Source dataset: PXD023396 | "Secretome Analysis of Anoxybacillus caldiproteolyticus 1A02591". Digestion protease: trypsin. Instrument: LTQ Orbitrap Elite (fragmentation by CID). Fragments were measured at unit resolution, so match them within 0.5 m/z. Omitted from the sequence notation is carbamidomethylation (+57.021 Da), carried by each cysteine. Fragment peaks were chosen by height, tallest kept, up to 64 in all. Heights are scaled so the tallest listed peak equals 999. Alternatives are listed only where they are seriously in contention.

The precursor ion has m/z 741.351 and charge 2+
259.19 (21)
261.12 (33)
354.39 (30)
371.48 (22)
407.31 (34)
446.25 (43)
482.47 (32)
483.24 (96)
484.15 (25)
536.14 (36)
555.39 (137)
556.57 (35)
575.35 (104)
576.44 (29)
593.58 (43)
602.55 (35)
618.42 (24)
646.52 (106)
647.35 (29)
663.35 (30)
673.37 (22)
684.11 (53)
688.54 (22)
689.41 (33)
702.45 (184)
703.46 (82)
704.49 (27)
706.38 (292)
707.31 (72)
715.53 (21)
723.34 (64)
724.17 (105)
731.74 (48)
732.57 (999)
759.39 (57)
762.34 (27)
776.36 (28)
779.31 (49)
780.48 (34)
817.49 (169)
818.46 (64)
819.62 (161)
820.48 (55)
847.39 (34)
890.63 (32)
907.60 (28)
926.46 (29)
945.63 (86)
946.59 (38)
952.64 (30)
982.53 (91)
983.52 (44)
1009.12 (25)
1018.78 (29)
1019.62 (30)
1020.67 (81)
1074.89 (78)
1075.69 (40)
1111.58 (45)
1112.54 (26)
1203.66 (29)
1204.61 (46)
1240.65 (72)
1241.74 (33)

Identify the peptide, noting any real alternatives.
#1 QLEEYIMENANK (0.99)

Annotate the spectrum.
  261.12 y2
  446.25 y4
  483.24 b4-NH3
  484.15 b4-NH3 13C
  575.35 y5
  576.44 y5 13C
  663.35 b5
  689.41 y6-NH3
  706.38 y6
  707.31 y6 13C
  732.57 precursor-H2O++
  759.39 b6-NH3
  776.36 b6
  819.62 y7
  820.48 y7 13C
  907.60 b7
  982.53 y8
  983.52 y8 13C
  1111.58 y9
  1112.54 y9 13C
  1203.66 b10-H2O
  1204.61 b10-NH3
  1240.65 y10
  1241.74 y10 13C

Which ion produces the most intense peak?
m/z 732.57, ion precursor-H2O++, the whole peptide after loss of water.